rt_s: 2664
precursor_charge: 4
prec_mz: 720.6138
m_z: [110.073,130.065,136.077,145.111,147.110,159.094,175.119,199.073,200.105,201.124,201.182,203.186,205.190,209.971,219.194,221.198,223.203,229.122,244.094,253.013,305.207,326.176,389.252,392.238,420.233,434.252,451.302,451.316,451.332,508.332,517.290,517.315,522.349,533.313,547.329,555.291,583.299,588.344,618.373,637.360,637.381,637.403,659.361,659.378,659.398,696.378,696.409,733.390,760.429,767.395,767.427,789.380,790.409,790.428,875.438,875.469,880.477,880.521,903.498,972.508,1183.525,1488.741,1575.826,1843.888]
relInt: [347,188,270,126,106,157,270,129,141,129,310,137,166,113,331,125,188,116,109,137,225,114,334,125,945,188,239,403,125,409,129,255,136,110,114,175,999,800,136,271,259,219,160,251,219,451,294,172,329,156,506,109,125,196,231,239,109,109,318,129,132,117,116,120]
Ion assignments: 583.30 [b2]; 420.23 [b1]; 588.34 [y5]; 767.43 [b4]; 696.38 [b3]; 110.07 [Imm-H]; 389.25 [y3]; 760.43 [y7]; 136.08 [Imm-Y]; 175.12 [y1]; 517.32 [y4]; 659.38 [y6]; 875.47 [y8]; 159.09 [Imm-W]; 392.24 [a1]; 1488.74 [b10]; 1575.83 [b11]; 244.09 [internal NE]; 880.52 [b5]
Best candidate: (+304.21)-DYIALNEDLHSWTAADTAAQITR [99%]
Elemental formula: C119[13C]7H195N34[15N]O42
Calculated mass: 2878.4404 Da
Precursor error: -5.0 ppm
Bond coverage: 14 of 22
Protein: MHC class I antigen (FLAI-E, A0A516V164)
Protein positions: 146-168
Species: Felis catus
Precursor neutral mass: 2878.426 Da
Order taken from the database: N6-H10, W12-A15, I21-T22

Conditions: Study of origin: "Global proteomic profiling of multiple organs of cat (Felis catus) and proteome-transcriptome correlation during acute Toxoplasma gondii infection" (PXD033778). The sample is from Felis catus. Recorded for this sample: time: 7 days post-infection. Proteolytic enzyme: trypsin. Measurements were performed with TripleTOF 5600 as the instrument.